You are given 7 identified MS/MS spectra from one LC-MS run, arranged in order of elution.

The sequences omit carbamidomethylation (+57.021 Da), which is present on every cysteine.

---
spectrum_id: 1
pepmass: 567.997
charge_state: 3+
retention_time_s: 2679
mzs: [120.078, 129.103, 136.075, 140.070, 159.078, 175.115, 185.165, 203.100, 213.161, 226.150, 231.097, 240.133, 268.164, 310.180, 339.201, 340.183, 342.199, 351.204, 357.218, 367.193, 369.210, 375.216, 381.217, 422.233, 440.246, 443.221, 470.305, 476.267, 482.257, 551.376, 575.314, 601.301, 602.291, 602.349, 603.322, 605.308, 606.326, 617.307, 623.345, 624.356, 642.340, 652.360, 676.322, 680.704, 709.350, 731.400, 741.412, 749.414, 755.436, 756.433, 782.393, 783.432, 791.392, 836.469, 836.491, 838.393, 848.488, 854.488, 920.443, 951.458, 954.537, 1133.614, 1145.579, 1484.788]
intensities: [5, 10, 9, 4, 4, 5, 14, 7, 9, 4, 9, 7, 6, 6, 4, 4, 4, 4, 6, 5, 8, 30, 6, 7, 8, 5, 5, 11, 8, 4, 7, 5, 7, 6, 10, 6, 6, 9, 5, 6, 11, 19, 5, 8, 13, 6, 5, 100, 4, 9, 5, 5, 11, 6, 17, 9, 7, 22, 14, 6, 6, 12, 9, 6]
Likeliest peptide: VIEKVPSTVPGLTAYK, 0.99
Share of listed intensity explained: 51% | Bond coverage: 10 of 15 | Observed mass: 1700.969 Da
Explained peaks: y2+ = 310.180, y3+ = 381.217, y4+ = 482.257, y6+ = 652.360, y7+ = 749.414, y7++ = 375.216, y8+ = 848.488, y11+ = 1133.614, b2+ = 213.161, b3+ = 342.199, b4+ = 470.305, b8+ = 854.488, y1-H2O+ = 129.103, y7-H2O+ = 731.400, b8-H2O+ = 836.491, b12-NH3++ = 602.349, a2+ = 185.165, int PGL = 268.164, int PGLT = 369.210, Y immonium = 136.075

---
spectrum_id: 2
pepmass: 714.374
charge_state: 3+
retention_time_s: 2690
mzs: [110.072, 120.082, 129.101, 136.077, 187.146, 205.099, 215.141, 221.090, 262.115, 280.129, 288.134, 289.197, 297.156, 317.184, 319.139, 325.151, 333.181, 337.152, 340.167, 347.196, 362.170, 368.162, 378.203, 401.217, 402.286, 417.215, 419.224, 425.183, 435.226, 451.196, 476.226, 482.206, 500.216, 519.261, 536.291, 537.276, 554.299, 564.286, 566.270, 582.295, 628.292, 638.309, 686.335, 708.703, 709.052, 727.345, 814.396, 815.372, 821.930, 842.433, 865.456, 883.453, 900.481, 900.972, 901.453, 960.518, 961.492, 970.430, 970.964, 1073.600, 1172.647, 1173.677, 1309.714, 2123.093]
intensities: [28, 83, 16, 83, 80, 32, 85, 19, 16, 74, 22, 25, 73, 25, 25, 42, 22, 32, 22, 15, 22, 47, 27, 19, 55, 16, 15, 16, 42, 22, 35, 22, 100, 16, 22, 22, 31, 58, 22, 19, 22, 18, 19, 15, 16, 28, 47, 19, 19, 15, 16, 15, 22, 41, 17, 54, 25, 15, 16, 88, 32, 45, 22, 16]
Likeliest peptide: QGGVASGFQHVLTNEVDVKR, 0.90
Share of listed intensity explained: 25% | Bond coverage: 4 of 19 | Observed mass: 2140.100 Da
Explained peaks: y3+ = 402.286, y8+ = 960.518, y9+ = 1073.600, y16++ = 900.481, y7-NH3+ = 842.433, b4-NH3+ = 325.151, b8-H2O+ = 686.335, b9-H2O+ = 814.396, b9-NH3+ = 815.372, b10-H2O++ = 476.226, p-NH3+++ = 708.703, H immonium = 110.072, F immonium = 120.082

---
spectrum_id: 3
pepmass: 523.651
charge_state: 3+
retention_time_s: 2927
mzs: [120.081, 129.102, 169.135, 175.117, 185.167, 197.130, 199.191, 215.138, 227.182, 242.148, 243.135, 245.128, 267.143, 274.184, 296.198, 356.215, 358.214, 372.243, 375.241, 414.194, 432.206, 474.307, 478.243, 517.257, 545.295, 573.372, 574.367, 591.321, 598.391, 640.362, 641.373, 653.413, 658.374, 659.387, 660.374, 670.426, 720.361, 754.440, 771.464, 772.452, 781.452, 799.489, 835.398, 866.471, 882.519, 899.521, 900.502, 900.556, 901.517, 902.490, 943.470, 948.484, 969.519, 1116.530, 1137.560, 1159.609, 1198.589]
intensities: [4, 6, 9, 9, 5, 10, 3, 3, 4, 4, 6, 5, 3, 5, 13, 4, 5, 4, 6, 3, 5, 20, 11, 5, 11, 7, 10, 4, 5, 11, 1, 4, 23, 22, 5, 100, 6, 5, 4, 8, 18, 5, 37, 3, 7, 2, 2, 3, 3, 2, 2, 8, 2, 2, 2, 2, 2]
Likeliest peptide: SSKELLLQPVVISR, 0.99
Share of listed intensity explained: 58% | Bond coverage: 9 of 13 | Observed mass: 1567.931 Da
Explained peaks: y1+ = 175.117, y3+ = 375.241, y4+ = 474.307, y5+ = 573.372, y6+ = 670.426, b4+ = 432.206, b5+ = 545.295, b6+ = 658.374, b7+ = 771.464, b8+ = 899.521, y2-NH3+ = 245.128, y3-NH3+ = 358.214, y7-NH3+ = 781.452, b4-H2O+ = 414.194, b6-H2O+ = 640.362, b7-NH3+ = 754.440, int PV-CO = 169.135, int PV = 197.130, int EL-CO = 215.138, int LQ = 242.148, int EL = 243.135, int PVV = 296.198

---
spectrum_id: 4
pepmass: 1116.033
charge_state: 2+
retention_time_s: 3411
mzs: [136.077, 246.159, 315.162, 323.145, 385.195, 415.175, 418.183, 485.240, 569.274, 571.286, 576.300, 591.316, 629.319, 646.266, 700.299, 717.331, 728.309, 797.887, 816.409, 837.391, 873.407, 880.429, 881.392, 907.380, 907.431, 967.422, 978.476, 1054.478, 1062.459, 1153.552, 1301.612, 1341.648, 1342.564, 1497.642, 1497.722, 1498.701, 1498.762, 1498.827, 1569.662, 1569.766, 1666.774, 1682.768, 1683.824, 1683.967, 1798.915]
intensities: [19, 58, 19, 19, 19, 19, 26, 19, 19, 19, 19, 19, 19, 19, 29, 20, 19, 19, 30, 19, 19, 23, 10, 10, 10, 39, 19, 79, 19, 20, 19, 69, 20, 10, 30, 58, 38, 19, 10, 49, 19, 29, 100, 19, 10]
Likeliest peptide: GGISAYNAGVSTVSSYENIDAR, 0.90
Share of listed intensity explained: 34% | Bond coverage: 8 of 21 | Observed mass: 2230.051 Da
Explained peaks: y2+ = 246.159, y7+ = 880.429, y9+ = 1054.478, y10+ = 1153.552, y12+ = 1341.648, y14+ = 1497.722, y16+ = 1682.768, b4+ = 315.162, y5-NH3+ = 571.286, b8-NH3+ = 717.331, b10-NH3+ = 873.407, Y immonium = 136.077

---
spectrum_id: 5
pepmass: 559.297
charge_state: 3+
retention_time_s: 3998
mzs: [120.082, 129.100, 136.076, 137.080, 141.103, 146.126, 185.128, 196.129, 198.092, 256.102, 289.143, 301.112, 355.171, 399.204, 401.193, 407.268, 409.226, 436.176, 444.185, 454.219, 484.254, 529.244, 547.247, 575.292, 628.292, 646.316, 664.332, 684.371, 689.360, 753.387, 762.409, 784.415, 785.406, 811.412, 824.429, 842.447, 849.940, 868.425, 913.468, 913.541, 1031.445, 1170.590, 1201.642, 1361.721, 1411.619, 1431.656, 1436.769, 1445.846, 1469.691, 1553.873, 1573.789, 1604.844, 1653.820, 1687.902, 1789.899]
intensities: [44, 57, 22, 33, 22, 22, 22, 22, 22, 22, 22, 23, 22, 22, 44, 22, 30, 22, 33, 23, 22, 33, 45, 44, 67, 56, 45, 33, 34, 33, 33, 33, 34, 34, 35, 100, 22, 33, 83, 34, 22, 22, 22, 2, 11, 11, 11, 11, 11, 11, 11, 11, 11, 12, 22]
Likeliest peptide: SFTTQVVAGTNYFIK, 0.90
Share of listed intensity explained: 32% | Bond coverage: 6 of 14 | Observed mass: 1674.869 Da
Explained peaks: y3+ = 407.268, y5+ = 684.371, y6+ = 785.406, y7+ = 842.447, y8+ = 913.468, b6+ = 664.332, y7-H2O+ = 824.429, b5-H2O+ = 547.247, b6-H2O+ = 646.316, F immonium = 120.082, Y immonium = 136.076

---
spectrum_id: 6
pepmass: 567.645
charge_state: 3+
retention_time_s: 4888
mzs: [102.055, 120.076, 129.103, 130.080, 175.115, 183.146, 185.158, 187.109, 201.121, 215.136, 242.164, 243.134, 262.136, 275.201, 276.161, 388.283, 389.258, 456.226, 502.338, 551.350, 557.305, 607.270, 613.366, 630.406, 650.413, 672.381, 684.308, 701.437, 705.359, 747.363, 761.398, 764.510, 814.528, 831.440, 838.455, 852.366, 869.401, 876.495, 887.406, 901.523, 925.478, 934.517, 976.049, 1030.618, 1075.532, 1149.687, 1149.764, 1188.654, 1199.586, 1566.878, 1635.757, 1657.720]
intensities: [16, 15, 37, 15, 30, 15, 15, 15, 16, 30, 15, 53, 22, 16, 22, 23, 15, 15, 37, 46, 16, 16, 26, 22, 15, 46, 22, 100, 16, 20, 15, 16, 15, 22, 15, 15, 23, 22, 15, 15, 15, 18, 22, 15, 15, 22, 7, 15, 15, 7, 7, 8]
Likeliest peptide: VGINESAESIAQLLTR, 0.90
Share of listed intensity explained: 30% | Bond coverage: 6 of 15 | Observed mass: 1699.913 Da
Explained peaks: y3+ = 389.258, y4+ = 502.338, y5+ = 630.406, y6+ = 701.437, y7+ = 814.528, y11+ = 1188.654, b9+ = 887.406, b12+ = 1199.586, y5-NH3+ = 613.366, b9-H2O+ = 869.401, a2+ = 129.103, E immonium = 102.055

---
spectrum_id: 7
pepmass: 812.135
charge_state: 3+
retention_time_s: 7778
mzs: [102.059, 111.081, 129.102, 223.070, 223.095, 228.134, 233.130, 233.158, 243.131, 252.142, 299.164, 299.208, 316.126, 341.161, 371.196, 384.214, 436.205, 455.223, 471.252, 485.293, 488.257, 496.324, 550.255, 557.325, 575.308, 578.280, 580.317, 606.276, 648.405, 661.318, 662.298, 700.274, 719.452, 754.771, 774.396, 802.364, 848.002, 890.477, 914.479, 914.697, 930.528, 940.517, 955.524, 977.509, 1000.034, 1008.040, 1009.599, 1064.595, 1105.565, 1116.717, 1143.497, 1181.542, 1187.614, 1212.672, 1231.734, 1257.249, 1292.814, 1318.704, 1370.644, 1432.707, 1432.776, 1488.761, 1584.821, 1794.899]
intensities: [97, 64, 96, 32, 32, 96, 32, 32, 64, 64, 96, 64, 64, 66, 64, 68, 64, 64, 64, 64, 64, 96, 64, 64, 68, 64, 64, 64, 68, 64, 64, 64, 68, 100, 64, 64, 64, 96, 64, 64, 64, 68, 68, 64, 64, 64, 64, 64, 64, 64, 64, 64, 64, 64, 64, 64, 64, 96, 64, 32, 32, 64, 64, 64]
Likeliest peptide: GGIIAYLDSSIIDKVVAALAGKIF, 0.90
Share of listed intensity explained: 18% | Bond coverage: 8 of 23 | Observed mass: 2433.383 Da
Explained peaks: y6+ = 648.405, y7+ = 719.452, y11+ = 1116.717, y12+ = 1231.734, y18++ = 930.528, b3+ = 228.134, b6+ = 575.308, b9+ = 890.477, b10+ = 977.509, b13+ = 1318.704

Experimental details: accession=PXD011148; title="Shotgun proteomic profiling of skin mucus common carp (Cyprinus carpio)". Sample from Cyprinus carpio. The study examines how common carp skin mucus proteins change after exposure to the ciliate parasite Ichthyophthirius multifiliis. Fish were exposed by cohabitation with naturally infected gourami, and their skin mucus was sampled at 1 and 9 days post-exposure, alongside non-exposed controls (3 fish per group). Mucus solubilized in urea/thiourea/CHAPS lysis buffer, sonicated; 1D SDS-PAGE, silver staining, in-gel trypsin digestion; nano-LC on a 25 cm PepMap C18 column, TripleTOF 5600+ with IDA library runs and SWATH quantification. Experimental condition: material: skin mucus; treatment: Ichthyophthirius multifiliis exposure by cohabitation; time: 1 day post-exposure; group: exposed 1 day. The digestion used trypsin. The measurements were made on TripleTOF 5600.